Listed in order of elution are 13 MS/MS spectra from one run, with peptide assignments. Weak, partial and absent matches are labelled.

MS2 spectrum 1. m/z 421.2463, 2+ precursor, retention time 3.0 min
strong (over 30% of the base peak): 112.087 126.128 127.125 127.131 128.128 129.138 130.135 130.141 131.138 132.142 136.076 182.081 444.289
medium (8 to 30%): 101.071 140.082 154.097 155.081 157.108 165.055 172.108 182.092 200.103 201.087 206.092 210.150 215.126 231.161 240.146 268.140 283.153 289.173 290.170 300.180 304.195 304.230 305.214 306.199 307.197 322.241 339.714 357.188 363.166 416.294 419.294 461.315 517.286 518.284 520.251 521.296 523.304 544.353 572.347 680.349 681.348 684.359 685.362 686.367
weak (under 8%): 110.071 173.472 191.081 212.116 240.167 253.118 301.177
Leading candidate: unidentified
Measured neutral mass: 840.478 Da

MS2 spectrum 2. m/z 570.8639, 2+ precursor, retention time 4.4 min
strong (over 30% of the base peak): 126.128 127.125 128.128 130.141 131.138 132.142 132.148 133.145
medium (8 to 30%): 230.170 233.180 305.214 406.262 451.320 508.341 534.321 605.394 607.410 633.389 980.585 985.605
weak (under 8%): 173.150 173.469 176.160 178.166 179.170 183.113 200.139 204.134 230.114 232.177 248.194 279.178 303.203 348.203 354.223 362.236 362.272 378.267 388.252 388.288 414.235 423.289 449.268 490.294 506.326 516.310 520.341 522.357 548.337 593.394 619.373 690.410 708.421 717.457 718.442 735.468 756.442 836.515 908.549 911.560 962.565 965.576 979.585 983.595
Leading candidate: no confident match
Measured neutral mass: 1139.713 Da

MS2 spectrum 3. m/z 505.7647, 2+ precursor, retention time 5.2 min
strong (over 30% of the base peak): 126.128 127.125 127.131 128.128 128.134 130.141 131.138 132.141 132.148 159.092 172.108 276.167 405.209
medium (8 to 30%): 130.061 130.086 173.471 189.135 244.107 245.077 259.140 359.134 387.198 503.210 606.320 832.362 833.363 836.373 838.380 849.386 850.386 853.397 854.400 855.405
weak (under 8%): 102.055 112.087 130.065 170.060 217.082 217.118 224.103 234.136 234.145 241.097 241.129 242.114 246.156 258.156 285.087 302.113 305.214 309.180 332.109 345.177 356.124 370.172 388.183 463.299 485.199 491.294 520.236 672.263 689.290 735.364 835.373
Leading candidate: unidentified
Measured neutral mass: 1009.515 Da

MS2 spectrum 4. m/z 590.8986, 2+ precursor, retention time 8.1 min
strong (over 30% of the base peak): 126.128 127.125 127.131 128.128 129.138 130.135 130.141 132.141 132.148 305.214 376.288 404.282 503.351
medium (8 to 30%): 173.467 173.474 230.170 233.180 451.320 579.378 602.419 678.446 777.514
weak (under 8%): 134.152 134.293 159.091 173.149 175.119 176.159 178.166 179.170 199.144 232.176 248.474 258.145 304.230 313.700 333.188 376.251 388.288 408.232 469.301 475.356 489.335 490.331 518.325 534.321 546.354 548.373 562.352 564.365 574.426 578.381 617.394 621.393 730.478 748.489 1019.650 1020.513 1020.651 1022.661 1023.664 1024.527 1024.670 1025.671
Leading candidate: none found
Measured neutral mass: 1179.783 Da

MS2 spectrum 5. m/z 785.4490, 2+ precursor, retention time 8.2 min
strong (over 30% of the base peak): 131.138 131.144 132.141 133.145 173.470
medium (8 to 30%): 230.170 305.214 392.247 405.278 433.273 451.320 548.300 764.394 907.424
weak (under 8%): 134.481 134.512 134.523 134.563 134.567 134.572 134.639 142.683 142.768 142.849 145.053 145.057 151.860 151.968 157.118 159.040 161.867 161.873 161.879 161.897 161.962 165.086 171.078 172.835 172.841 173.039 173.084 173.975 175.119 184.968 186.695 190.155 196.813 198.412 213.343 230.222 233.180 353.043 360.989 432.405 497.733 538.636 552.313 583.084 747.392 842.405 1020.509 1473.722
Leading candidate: (+304.21)-QDAQC(+57.02)LVK(+304.21)
Confidence: fairly confident
Calculated monoisotopic mass: 1568.8806 Da; Measured neutral mass: 1568.883 Da; Residues whose order the peaks leave open: A3-Q4
Peak identities: 305.214 (cleaved tag) | 548.300 (b2) | 451.320 (y1) | 405.278 (a1) | 433.273 (b1) | 907.424 (b5) | 747.392 (b4) | 1020.509 (b6)

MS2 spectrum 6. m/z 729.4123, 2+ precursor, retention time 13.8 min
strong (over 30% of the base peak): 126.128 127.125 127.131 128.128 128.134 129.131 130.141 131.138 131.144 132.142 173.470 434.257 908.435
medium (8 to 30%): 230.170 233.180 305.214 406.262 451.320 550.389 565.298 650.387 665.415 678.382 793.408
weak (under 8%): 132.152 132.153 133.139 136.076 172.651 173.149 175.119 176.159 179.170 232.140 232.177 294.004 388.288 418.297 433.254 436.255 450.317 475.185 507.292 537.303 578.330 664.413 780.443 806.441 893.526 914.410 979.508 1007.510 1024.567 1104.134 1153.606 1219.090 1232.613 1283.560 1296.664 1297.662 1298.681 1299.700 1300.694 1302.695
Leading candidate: (+304.21)-EMIDDVK(+304.21)
Confidence: fairly confident
Calculated monoisotopic mass: 1456.8057 Da; Measured neutral mass: 1456.810 Da; Residues whose order the peaks leave open: none
Peak identities: 434.257 (b1) | 908.435 (b5) | 451.320 (y1) | 565.298 (b2) | 550.389 (y2) | 305.214 (cleaved tag) | 793.408 (b4) | 406.262 (a1) | 665.415 (y3) | 678.382 (b3) | 650.387 (a3) | 537.303 (a2) | 1007.510 (b6) | 780.443 (y4) | 893.526 (y5) | 979.508 (a6) | 1024.567 (y6)

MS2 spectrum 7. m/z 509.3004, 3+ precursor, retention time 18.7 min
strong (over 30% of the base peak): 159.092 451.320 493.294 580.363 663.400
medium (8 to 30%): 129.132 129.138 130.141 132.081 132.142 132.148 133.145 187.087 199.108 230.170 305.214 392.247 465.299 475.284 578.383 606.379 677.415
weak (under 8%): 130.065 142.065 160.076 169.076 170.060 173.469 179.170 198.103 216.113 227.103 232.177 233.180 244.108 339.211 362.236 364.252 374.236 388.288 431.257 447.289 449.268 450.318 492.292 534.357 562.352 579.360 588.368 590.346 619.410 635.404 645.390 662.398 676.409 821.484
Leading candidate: unassigned
Measured neutral mass: 1524.879 Da

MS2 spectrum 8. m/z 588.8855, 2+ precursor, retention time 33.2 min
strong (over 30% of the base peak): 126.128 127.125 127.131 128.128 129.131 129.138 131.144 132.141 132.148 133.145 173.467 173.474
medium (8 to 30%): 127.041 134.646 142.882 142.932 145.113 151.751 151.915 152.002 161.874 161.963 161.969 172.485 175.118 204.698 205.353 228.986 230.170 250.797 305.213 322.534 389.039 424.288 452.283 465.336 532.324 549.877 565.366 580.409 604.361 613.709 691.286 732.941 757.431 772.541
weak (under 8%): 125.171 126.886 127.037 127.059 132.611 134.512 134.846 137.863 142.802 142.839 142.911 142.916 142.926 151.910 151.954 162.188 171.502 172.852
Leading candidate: unidentified
Measured neutral mass: 1175.756 Da

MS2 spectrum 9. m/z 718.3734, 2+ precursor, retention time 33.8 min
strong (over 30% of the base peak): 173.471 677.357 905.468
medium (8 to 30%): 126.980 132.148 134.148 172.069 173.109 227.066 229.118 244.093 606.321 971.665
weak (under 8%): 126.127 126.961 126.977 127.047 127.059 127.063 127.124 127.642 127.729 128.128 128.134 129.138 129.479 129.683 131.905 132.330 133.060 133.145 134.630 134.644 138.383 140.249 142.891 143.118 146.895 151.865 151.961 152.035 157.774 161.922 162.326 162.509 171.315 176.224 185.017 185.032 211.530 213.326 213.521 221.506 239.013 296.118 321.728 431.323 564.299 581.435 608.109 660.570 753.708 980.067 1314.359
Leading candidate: none found
Measured neutral mass: 1434.732 Da

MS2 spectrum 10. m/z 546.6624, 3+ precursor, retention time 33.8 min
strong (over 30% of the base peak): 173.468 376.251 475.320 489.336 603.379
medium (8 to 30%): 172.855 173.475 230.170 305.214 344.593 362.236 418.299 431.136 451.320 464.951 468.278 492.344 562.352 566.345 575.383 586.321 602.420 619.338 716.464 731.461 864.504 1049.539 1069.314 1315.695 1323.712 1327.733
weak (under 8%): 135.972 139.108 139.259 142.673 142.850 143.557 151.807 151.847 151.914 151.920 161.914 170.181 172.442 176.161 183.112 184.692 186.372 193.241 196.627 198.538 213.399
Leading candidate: unassigned
Measured neutral mass: 1636.965 Da

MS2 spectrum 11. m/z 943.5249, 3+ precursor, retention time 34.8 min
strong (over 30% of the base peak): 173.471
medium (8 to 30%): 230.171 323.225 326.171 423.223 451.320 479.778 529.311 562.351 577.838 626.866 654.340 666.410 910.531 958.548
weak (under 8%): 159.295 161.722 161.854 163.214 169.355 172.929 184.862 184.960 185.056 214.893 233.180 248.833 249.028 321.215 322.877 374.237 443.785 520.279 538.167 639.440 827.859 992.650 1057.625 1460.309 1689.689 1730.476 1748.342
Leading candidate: unassigned
Measured neutral mass: 2827.553 Da

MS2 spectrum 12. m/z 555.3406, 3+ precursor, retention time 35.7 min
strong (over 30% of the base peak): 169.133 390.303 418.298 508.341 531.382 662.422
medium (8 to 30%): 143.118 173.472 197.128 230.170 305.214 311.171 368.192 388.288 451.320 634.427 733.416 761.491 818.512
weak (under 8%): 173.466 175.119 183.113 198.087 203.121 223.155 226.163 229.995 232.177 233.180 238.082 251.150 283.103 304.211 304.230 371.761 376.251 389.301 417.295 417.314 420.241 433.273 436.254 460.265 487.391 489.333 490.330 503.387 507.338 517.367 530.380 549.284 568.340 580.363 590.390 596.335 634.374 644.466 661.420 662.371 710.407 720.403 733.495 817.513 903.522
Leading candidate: not identified
Measured neutral mass: 1663.000 Da

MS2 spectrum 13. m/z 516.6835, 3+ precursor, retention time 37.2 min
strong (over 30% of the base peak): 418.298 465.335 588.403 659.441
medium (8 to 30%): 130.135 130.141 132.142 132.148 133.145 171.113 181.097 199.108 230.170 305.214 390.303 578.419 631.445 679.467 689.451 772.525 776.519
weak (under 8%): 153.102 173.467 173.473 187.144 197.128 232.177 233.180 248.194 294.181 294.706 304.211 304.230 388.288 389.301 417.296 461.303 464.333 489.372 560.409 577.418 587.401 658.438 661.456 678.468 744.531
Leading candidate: not identified
Measured neutral mass: 1547.029 Da

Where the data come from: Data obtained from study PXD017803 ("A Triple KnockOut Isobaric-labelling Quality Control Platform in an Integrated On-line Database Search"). Source species: Saccharomyces cerevisiae. Peptides were generated by digestion with trypsin. Fragmentation type: HCD.